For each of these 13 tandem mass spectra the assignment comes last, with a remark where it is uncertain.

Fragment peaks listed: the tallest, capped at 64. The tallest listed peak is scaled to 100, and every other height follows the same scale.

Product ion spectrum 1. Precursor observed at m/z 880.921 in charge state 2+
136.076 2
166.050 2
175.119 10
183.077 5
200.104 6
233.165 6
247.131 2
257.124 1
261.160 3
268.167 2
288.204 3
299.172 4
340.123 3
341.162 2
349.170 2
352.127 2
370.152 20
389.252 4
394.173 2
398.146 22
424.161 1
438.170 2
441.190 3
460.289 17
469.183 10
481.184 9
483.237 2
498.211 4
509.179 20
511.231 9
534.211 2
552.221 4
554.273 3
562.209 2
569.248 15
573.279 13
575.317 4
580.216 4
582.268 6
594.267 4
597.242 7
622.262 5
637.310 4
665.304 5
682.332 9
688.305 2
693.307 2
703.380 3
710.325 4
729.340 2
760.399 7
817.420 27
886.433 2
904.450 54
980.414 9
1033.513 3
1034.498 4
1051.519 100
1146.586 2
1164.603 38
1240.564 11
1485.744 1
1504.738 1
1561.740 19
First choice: AQGD(-h2o)GWIFSGGQDATIR
Confidence in the match: 85%
Chemical formula: C77H113N23O25; Protein: PRO11 (pro11, A0A8S8ZGG8)
Assigned peaks:
y1: 175.119
b2-NH3: 183.077
b2: 200.104
internal IF-CO: 233.165
b3: 257.124
internal IF: 261.160
y2: 288.204
internal QGD(-h2o)G: 340.123
y3: 389.252
internal GD(-h2o)GW: 398.146
y4: 460.289
a6: 569.248
y5: 575.317
b6-NH3: 580.216
b6: 597.242
a7: 682.332
b7-NH3: 693.307
y6: 703.380
b7: 710.325
y7: 760.399
y8: 817.420
y9-H2O: 886.433
y9: 904.450
y10-H2O: 1033.513
y10-NH3: 1034.498
y10: 1051.519
y11-H2O: 1146.586
y11: 1164.603
y15: 1561.740

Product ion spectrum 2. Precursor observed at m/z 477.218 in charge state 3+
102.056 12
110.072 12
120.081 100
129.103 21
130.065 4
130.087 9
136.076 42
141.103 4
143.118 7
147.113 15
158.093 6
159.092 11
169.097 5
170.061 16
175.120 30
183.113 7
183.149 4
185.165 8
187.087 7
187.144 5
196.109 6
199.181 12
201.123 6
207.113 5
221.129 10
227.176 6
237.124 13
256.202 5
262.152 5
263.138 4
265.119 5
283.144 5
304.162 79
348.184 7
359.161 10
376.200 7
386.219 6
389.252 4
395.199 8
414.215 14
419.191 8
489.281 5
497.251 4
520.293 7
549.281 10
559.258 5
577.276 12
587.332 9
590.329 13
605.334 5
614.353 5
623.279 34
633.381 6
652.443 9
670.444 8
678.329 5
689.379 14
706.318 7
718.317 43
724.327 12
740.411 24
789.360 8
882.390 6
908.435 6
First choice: (fo)-KWAYETFGDER
Confidence in the match: 25%
Close rivals: K(fo)WAYETFGDER, 5%
Assigned peaks (first sequence):
immonium E: 102.056
immonium F: 120.081
a1: 129.103
immonium Y: 136.076
y1-NH3: 158.093
immonium W: 159.092
y1: 175.120
y2: 304.162
a3: 386.219
b3: 414.215
y3: 419.191
a4: 549.281
b4: 577.276
y5: 623.279
a5: 678.329
b5: 706.318
y6: 724.327
b6-H2O: 789.360

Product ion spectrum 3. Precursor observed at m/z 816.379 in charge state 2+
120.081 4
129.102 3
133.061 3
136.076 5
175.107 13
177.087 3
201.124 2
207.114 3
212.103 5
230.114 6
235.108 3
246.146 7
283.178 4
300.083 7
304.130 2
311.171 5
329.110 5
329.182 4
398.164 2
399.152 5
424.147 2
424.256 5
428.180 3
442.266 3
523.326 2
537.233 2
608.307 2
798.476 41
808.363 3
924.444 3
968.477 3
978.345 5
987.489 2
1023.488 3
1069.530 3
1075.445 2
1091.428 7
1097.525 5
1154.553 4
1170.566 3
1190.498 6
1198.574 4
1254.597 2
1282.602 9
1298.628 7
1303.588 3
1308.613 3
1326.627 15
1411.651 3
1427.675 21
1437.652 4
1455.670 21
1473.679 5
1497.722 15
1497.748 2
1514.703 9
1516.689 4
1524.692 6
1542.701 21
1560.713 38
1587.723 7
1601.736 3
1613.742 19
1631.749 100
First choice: AGTVLVLFEETQESA with a calcium ion in place of two protons (+37.947 Da); the site is not settled
Confidence in the match: 90%
Protein: Uncharacterized protein (SMACR_01282, A0A8S8ZXI4)
Assigned peaks:
immonium F: 120.081
y2: 177.087
b3-H2O: 212.103
b3: 230.114
b4-H2O: 311.171
b4: 329.182
b5-H2O: 424.256
b5: 442.266
b6-H2O: 523.326
b9: 968.477
y8: 978.345
a10: 1069.530
y9: 1091.428
b10: 1097.525
y10: 1190.498
b11: 1198.574
a12: 1298.628
y11: 1303.588
b12-H2O: 1308.613
b12: 1326.627
a13: 1427.675
b13-H2O: 1437.652
b13: 1455.670
a14: 1514.703
b14-H2O: 1524.692
b14: 1542.701
y14: 1560.713
parent: 1631.749

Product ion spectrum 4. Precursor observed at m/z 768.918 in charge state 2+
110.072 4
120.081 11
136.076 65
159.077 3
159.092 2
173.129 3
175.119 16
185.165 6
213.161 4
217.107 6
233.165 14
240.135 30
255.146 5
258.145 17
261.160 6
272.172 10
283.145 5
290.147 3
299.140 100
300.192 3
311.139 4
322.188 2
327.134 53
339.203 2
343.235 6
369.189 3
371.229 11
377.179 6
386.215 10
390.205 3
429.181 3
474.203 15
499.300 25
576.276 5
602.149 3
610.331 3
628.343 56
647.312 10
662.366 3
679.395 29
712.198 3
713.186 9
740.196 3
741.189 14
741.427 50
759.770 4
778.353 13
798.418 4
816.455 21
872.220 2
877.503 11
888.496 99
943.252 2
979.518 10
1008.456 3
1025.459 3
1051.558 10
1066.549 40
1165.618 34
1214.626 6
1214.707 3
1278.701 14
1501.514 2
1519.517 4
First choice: ASVIVSYHPFIFR as its M+1 isotope
Confidence in the match: 99%
Chemical formula: C75H110N18O17; Protein: Uncharacterized protein (SMACR_06411, A0A8S8ZEP7)
Assigned peaks:
immonium H: 110.072
immonium F: 120.081
immonium Y: 136.076
b2: 159.077
y1: 175.119
b3-H2O: 240.135
b3: 258.145
internal SVI: 300.192
y2: 322.188
a4: 343.235
b4: 371.229
y5-NH3: 662.366
y5: 679.395
y6: 816.455
y7: 979.518
y8: 1066.549
y9: 1165.618
y10: 1278.701

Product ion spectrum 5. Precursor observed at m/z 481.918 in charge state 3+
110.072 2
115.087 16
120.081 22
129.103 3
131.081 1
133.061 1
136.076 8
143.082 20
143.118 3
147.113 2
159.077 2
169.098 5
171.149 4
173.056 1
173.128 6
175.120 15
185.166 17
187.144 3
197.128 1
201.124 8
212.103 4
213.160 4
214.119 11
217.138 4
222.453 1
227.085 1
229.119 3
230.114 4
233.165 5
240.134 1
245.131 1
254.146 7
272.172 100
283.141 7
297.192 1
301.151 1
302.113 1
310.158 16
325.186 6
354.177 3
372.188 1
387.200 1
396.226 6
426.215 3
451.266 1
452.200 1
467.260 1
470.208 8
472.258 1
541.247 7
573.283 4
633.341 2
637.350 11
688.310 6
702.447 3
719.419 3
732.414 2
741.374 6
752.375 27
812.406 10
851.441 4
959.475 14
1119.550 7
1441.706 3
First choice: AAAASIFAK(bio)DPR
Confidence in the match: 90%
Chemical formula: C64H102N18O18S; Protein: Nucleosome assembly protein (SMACR_04506, A0A8S9A309)
Assigned peaks:
a2: 115.087
immonium F: 120.081
internal AS-CO: 131.081
b2: 143.082
internal AS: 159.077
internal SI-CO: 173.128
y1: 175.120
internal SI: 201.124
internal AAS-H2O: 212.103
b3: 214.119
internal AAS: 230.114
y2: 272.172
internal AAAS: 301.151
b5-H2O: 354.177
b5: 372.188
y3: 387.200
internal AK(bio): 426.215
b6-H2O: 467.260
internal K(bio)D: 470.208
internal AK(bio)D: 541.247
internal FAK(bio): 573.283
internal FAK(bio)D: 688.310
y4: 741.374
y5: 812.406
y6: 959.475

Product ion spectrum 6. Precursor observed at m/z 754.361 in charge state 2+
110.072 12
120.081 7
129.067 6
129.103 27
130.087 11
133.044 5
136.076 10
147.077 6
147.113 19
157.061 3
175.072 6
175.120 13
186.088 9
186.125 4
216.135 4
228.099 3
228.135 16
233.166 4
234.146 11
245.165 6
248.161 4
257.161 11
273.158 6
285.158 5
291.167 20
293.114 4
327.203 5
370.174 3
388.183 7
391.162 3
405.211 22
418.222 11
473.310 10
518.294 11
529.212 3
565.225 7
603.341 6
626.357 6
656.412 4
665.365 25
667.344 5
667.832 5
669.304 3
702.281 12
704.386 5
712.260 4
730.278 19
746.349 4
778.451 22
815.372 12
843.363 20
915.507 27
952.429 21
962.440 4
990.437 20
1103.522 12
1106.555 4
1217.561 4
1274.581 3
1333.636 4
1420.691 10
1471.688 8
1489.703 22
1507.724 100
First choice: SSAD(-h2o)SYHLFINGSK
Confidence in the match: 75%
Close rivals: SSADS(-h2o)YHLFINGSK, 15%
Protein: Biotin carboxylase (SMACR_09567, A0A8S8ZG96)
Assigned peaks (first sequence):
immonium H: 110.072
immonium F: 120.081
y1-H2O: 129.103
y1-NH3: 130.087
immonium Y: 136.076
a2: 147.077
y1: 147.113
b2-H2O: 157.061
b2: 175.072
y2-H2O: 216.135
b3-H2O: 228.099
internal IN: 228.135
y2: 234.146
y3-H2O: 273.158
internal ING: 285.158
y3: 291.167
y4-NH3: 388.183
y4: 405.211
y5: 518.294
y6: 665.365
a7: 702.281
b7: 730.278
y7: 778.451
a8: 815.372
b8: 843.363
y8: 915.507
a9: 962.440
b9: 990.437
b10: 1103.522
b11: 1217.561
b12: 1274.581
y13: 1420.691
parent: 1507.724

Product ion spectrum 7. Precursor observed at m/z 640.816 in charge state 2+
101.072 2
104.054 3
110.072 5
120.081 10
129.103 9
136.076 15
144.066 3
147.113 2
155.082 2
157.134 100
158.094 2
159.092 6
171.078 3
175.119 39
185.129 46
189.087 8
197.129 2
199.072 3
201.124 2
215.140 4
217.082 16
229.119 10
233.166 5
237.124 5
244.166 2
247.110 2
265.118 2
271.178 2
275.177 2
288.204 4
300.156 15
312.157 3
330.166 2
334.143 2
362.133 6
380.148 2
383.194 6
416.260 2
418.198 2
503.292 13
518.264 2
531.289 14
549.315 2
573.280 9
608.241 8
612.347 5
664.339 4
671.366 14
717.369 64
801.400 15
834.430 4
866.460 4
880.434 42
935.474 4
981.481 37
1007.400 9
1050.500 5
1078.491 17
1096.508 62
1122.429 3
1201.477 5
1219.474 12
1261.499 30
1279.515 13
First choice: ALDTYWS(fo)QLR
Confidence in the match: 90%
Chemical formula: C58H85N15O18; Protein: Pyruvate carboxylase (SMACR_05967, A0A8S8ZUM7)
Assigned peaks:
immonium Q: 101.072
immonium Y: 136.076
a2: 157.134
y1-NH3: 158.094
immonium W: 159.092
y1: 175.119
b2: 185.129
internal DT-CO: 189.087
internal DT-H2O: 199.072
internal LD-CO: 201.124
internal DT: 217.082
internal LD: 229.119
internal TY-CO: 237.124
internal TY-H2O: 247.110
internal TY: 265.118
y2-NH3: 271.178
y2: 288.204
b3: 300.156
internal LDT-H2O: 312.157
internal LDT: 330.166
internal DTY-H2O: 362.133
internal DTY: 380.148
b4-H2O: 383.194
y3: 416.260
y4: 531.289
y5: 717.369
y6: 880.434
y7: 981.481
y8-H2O: 1078.491
y8: 1096.508

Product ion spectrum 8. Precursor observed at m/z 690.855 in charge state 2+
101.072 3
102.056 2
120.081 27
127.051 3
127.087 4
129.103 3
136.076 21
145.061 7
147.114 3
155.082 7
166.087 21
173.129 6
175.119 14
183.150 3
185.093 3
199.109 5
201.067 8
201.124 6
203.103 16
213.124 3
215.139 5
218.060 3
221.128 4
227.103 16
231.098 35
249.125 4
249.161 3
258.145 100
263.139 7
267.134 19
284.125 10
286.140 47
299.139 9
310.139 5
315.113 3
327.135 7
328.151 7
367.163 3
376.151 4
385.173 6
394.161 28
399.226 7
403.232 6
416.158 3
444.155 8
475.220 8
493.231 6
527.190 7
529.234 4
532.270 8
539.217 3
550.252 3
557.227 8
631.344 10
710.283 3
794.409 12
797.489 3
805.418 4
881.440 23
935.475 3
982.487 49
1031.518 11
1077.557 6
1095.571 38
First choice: D(cam)LLTSYVEVER
Confidence in the match: 60%
Close rivals: (cam)-DLLTSYVEVER, 10%
Assigned peaks (first sequence):
immonium E: 102.056
immonium Y: 136.076
a1: 145.061
y1: 175.119
internal LT: 215.139
a2: 258.145
internal YV: 263.139
b2: 286.140
b3: 399.226
y3: 403.232
y4: 532.270
y5: 631.344
y6: 794.409
y7: 881.440
y8: 982.487
b9: 1077.557
y9: 1095.571

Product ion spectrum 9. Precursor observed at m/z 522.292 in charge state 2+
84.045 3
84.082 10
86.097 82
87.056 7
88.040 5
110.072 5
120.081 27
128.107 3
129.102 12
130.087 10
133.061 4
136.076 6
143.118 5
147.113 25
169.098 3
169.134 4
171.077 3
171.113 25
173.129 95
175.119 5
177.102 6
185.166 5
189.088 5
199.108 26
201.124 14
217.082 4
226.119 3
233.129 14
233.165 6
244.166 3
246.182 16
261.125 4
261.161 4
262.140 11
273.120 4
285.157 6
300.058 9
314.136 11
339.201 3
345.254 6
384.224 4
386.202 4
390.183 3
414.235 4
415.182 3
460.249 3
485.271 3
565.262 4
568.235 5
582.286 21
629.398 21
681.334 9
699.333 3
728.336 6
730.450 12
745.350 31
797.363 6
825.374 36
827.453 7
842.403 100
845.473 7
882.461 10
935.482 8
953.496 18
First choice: (fo)-GLDTGNLVVK
Confidence in the match: 85%
Chemical formula: C45H78N12O16; Protein: Large ribosomal subunit protein uL22 (SMACR_02562, A0A8S8ZDH9)
Assigned peaks:
immonium K-NH3: 84.082
immonium L/I: 86.097
immonium N: 87.056
immonium D: 88.040
y1-H2O: 129.102
y1-NH3: 130.087
y1: 147.113
a2: 171.113
b2: 199.108
y2: 246.182
internal TGN: 273.120
internal GNL: 285.157
b3: 314.136
y3: 345.254
internal GNLV: 384.224
internal TGNL: 386.202
y8-H2O++: 414.235
b4: 415.182
b6-H2O: 568.235
y6: 629.398
b7: 699.333
y7: 730.450
y8: 845.473

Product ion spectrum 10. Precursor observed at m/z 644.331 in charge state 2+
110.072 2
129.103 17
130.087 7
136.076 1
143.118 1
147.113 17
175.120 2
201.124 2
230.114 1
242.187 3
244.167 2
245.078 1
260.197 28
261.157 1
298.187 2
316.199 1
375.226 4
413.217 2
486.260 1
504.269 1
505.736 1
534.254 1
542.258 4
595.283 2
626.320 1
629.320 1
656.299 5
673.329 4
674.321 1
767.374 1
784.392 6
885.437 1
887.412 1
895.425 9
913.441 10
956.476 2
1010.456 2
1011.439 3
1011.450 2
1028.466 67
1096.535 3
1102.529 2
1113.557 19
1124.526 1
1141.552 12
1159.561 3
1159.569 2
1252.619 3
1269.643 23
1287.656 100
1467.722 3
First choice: (fo)-LRDENKEDIK
Confidence in the match: 90%
Chemical formula: C53H90N16O21; Protein: Biotin carboxylase (SMACR_09567, A0A8S8ZG96)
Assigned peaks:
y1-H2O: 129.103
y1-NH3: 130.087
y1: 147.113
y2-H2O: 242.187
internal DE: 245.078
y2: 260.197
b2: 298.187
y3: 375.226
b3: 413.217
y4-H2O: 486.260
y4: 504.269
b8-H2O++: 505.736
b4: 542.258
b5: 656.299
b6-NH3: 767.374
b6: 784.392
b7-H2O: 895.425
b7: 913.441
b8-H2O: 1010.456
b8-NH3: 1011.439
b8: 1028.466
a9: 1113.557
b9-NH3: 1124.526
b9: 1141.552
parent: 1287.656

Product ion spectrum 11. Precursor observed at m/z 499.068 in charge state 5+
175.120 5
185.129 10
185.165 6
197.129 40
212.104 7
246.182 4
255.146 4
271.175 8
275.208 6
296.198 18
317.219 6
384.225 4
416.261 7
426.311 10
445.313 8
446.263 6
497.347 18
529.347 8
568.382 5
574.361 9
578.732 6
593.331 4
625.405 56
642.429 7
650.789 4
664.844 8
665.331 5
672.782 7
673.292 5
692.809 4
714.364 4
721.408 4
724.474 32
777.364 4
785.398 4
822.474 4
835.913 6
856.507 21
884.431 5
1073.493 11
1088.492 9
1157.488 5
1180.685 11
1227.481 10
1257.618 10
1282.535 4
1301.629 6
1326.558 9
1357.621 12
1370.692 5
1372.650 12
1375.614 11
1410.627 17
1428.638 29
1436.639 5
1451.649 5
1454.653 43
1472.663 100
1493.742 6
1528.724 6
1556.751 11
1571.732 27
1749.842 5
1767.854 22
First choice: KLAIAAGVPVVPGTEGAVETFEAVK plus a calcium ion in place of two protons (+37.947 Da), site not determined
Confidence in the match: 90%
Protein: Pyruvate carboxylase (SMACR_05967, A0A8S8ZUM7)
Assigned peaks:
internal LA: 185.129
internal VP: 197.129
y2: 246.182
b3-NH3: 296.198
y3: 317.219
b4: 426.311
y4: 446.263
b5: 497.347
b6: 568.382
y5: 593.331
b7: 625.405
y12-H2O++: 650.789
b8: 724.474
y15-H2O++: 777.364
y17++: 884.431
y10: 1088.492
y13: 1375.614
y14-H2O: 1454.653
y14: 1472.663
y15: 1571.732
y17-H2O: 1749.842
y17: 1767.854

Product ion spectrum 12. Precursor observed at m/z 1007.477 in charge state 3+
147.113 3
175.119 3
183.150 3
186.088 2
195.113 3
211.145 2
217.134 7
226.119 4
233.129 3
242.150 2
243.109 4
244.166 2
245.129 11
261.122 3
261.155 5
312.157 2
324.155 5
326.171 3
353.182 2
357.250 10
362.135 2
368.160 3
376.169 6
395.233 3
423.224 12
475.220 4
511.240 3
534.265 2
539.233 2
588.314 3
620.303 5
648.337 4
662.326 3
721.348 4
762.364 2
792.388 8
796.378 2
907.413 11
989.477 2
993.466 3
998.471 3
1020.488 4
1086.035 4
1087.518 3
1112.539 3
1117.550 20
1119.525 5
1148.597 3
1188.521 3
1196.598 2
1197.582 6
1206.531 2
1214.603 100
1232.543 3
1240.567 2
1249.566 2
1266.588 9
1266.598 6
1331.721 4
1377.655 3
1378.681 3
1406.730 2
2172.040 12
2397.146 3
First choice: KQNYQTNQNFPFMYPPLDATSNSAGGK as its M+2 isotope
Confidence in the match: 99%
Chemical formula: C133H196N36O43S; Protein: PRO22 (pro22, A0A8S8ZZ05)
Assigned peaks:
y1: 147.113
internal PL-CO: 183.150
internal AGG: 186.088
internal PP: 195.113
internal PL: 211.145
internal FP-CO: 217.134
internal YP-CO: 233.129
internal QN: 243.109
internal FP: 245.129
internal YP: 261.122
y3: 261.155
internal PLD: 326.171
internal PFM: 376.169
internal PPLD: 423.224
b4: 534.265
internal PFMY: 539.233
y7: 620.303
b5: 662.326
y8: 721.348
y9: 792.388
y10: 907.413
y19-H2O++: 998.471
y11: 1020.488
y12: 1117.550
b9: 1119.525
y13-H2O: 1196.598
y13-NH3: 1197.582
y13: 1214.603
b10-NH3: 1249.566
b10: 1266.588
y14: 1377.655

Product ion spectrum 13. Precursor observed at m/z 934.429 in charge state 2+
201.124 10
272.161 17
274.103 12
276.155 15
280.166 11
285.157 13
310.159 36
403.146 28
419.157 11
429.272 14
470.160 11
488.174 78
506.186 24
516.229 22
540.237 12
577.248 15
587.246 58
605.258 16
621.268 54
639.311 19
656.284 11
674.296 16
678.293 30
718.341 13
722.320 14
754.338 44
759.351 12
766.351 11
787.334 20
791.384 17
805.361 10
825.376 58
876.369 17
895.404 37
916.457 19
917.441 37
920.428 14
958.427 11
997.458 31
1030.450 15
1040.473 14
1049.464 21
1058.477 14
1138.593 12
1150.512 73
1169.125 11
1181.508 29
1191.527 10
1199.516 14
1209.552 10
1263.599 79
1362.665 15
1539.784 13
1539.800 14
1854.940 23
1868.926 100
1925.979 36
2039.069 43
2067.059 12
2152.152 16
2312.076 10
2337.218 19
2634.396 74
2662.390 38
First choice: (fo)-FENSVITEEITEGDEK
Confidence in the match: 80%
Assigned peaks:
y2: 276.155
internal TEGD: 403.146
b3: 419.157
b4-H2O: 488.174
b4: 506.186
y9-H2O++: 516.229
y5: 577.248
b5-H2O: 587.246
b5: 605.258
y6: 678.293
b6: 718.341
y7: 791.384
y8: 920.428
y9: 1049.464
y10: 1150.512
y11: 1263.599
y12: 1362.665

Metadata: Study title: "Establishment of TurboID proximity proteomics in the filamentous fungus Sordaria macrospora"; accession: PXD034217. organism=Sordaria macrospora. The enzyme used for digestion was trypsin. Data acquired on Q Exactive HF. Multiply charged fragments may be listed at their singly charged m/z, since the data were charge-deconvoluted.